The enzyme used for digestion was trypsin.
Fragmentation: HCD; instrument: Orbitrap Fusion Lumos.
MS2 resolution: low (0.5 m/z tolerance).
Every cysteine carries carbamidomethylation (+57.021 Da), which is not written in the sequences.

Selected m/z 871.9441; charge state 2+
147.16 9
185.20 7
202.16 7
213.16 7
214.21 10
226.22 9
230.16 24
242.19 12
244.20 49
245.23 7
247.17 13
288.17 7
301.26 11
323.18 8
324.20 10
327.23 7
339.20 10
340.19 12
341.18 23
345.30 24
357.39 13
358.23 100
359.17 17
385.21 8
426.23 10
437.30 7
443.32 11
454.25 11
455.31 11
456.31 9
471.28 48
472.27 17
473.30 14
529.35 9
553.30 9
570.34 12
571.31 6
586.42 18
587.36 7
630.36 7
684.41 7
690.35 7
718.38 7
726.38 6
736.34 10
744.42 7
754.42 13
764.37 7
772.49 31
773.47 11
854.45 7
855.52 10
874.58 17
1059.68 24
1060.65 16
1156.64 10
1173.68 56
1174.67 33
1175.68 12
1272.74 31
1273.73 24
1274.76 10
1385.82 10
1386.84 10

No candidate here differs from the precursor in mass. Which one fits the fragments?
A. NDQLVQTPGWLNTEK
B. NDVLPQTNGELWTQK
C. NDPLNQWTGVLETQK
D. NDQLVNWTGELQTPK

Final answer: D, NDQLVNWTGELQTPK. Matched b and y ions by option: 10 for A, 2 for B, 3 for C and 16 for D.

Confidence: confident
Matched peaks: 358.23: b3 | 1173.68: y10 | 244.20: y2 | 471.28: b4 | 1174.67: y10 isotope | 1272.74: y11 | 772.49: y7 | 345.30: y3 | 230.16: b2 | 1273.73: y11 isotope | 1059.68: y9 | 341.18: b3-NH3 | 586.42: y5 | 359.17: b3 isotope | 472.27: b4 isotope | 1060.65: y9 isotope | 473.30: y4 | 754.42: y7-H2O | 570.34: b5 | 340.19: b3-H2O | 454.25: b4-NH3 | 773.47: y7 isotope | 443.32: a4 | 855.52: y8-H2O | 1385.82: y12 | 1156.64: y10-NH3 | 1386.84: y12 isotope | 553.30: b5-NH3 | 147.16: y1 | 226.22: y2-H2O | 437.30: y8^2 | 327.23: y3-H2O | 213.16: b2-NH3 | 202.16: a2 | 684.41: b6